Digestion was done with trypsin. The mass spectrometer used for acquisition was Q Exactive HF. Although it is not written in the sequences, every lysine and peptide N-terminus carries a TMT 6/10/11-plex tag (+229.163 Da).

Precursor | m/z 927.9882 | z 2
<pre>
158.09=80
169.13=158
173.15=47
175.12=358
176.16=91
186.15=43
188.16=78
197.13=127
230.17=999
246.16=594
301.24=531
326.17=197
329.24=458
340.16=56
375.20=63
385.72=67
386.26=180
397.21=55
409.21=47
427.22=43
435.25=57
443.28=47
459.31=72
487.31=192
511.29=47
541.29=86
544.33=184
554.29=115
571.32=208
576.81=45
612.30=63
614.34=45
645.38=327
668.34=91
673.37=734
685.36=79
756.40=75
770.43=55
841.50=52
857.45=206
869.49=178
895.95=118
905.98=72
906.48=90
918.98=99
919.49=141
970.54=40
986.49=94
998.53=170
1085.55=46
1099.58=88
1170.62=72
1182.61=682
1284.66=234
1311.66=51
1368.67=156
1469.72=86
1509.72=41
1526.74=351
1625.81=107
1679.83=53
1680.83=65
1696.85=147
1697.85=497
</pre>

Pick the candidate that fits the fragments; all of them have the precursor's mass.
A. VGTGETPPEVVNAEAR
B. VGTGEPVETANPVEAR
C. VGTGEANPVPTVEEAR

Answer: B

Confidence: almost certain
Ion assignments: 230.17 is intact tag, 673.37 is b_5+, 1182.61 is y_11+, 246.16 is y_2+, 301.24 is a_1+, 329.24 is b_1+, 175.12 is y_1+, 1526.74 is y_15+, 645.38 is a_5+, 1284.66 is b_11+, 571.32 is y_5+, 857.45 is y_8+, 326.17 is int EPV, 487.31 is b_3+, 544.33 is b_4+, 386.26 is b_2+, 869.49 is b_7+, 998.53 is b_8+, 169.13 is int PV-CO, 1368.67 is y_13+, 919.49 is parent-H2O++ isotope, 197.13 is int PV, 554.29 is y_5-NH3+, 918.98 is parent-H2O++, 986.49 is y_9+, 668.34 is y_6-NH3+, 1099.58 is b_9+, 1469.72 is y_14+, 158.09 is y_1-NH3+, 685.36 is y_6+, 756.40 is y_7+, 459.31 is a_3+, 1170.62 is b_10+, 375.20 is y_3+, 612.30 is int PVETAN, 770.43 is b_6+, 397.21 is int PVEA, 841.50 is a_7+, 1311.66 is y_12+, 1085.55 is y_10+, 427.22 is int PVET, 1509.72 is y_15-NH3+, 970.54 is a_8+